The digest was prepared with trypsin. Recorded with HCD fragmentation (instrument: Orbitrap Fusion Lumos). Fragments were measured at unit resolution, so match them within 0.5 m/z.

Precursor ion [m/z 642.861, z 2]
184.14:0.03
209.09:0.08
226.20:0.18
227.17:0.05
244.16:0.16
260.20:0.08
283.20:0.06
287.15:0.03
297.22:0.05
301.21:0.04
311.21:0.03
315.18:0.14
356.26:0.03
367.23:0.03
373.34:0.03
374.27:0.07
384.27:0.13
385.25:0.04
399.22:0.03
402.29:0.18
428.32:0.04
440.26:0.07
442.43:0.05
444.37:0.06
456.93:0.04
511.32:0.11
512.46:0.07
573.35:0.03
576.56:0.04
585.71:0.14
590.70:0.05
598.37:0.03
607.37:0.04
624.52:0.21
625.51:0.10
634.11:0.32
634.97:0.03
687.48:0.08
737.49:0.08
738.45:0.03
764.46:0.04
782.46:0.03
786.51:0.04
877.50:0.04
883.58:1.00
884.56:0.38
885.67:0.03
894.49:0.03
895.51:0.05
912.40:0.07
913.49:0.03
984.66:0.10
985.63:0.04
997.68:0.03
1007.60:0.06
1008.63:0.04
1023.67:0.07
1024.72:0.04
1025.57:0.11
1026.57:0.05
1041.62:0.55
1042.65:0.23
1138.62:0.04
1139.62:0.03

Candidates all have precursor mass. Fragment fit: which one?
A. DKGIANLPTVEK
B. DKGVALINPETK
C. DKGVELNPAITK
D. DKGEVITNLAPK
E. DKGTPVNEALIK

E

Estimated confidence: 99%
Peak labels:
- 226.20: b2-H2O
- 244.16: b2
- 260.20: y2
- 283.20: b3-H2O
- 301.21: b3
- 356.26: y3-NH3
- 373.34: y3
- 374.27: a4
- 384.27: b4-H2O
- 402.29: b4
- 442.43: y8^2+
- 444.37: y4
- 573.35: y5
- 585.71: y11^2+
- 598.37: b6
- 634.11: parent-H2O^2+
- 687.48: y6
- 786.51: y7
- 883.58: y8
- 884.56: y8 M+1
- 894.49: b9-H2O
- 895.51: b9-NH3
- 912.40: b9
- 913.49: b9 M+1
- 984.66: y9
- 985.63: y9 M+1
- 1007.60: b10-H2O
- 1023.67: y10-H2O
- 1024.72: y10-H2O M+1
- 1025.57: b10
- 1026.57: b10 M+1
- 1041.62: y10
- 1042.65: y10 M+1
- 1138.62: b11
- 1139.62: b11 M+1